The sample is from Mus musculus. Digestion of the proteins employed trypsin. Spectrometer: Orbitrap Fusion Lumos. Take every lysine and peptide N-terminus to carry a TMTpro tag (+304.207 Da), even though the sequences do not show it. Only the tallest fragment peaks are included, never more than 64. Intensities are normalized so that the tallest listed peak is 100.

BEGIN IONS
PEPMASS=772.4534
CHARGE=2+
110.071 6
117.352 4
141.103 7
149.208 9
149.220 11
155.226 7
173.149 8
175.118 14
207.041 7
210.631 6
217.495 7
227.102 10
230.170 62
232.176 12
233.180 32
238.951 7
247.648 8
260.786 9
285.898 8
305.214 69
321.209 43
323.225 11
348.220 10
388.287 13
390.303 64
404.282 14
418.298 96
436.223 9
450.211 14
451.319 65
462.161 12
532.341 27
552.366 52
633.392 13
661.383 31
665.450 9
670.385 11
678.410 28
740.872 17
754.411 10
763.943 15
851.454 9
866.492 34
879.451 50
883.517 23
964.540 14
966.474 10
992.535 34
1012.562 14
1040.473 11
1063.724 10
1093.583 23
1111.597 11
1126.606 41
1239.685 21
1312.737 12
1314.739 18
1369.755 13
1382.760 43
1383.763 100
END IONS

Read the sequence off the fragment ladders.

The precursor has m/z 772.4534 and charge 2+, which gives a neutral mass of 1542.892 Da.

y ladder from the C-terminus, baseline water + proton = 19.018:
y1 451.319: +432.301 = K(+304.21)
y2 552.366: +101.047 = T
y3 665.450: +113.084 = L/I
y(n) 883.517: +218.067 = a gap that could be A + M(+15.99), or M + S
y(n) 1012.562: +129.045 = E
y(n) 1126.606: +114.044 = N
Step from the last y ion to MH+: 417.29 = L/I with the terminal +304.21

b ladder as read from the N-terminus, with a proton (1.007) as the base:
b1 418.298: +417.291 = L/I with the terminal +304.21
b2 532.341: +114.043 = N
b3 661.383: +129.042 = E
b(n) 879.451: +218.068 = a gap that could be A + M(+15.99), or M + S
b(n) 992.535: +113.084 = L/I
b(n) 1093.583: +101.048 = T
The last b ion falls 432.31 short of MH+ minus water, which corresponds to K(+304.21)

Together the steps give LNE<218.068>LTK, with each open stretch written as its mass. I and L are not distinguished.

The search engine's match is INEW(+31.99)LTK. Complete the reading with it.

- W(+31.99): calculated 218.069, observed 218.068
Calculated mass 1542.890 Da; observed 1542.892 Da.

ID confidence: 90%
Matched peaks: 418.30 [b1] | 305.21 [cleaved tag] | 451.32 [y1] | 390.30 [a1] | 552.37 [y2] | 879.45 [b4] | 1126.61 [y6] | 866.49 [y4-NH3] | 992.54 [b5] | 661.38 [b3] | 532.34 [b2] | 883.52 [y4] | 1093.58 [b6] | 763.94 [precursor-NH3++] | 1012.56 [y5] | 964.54 [a5] | 633.39 [a3] | 462.16 [internal NEW(+31.99)] | 665.45 [y3] | 851.45 [a4]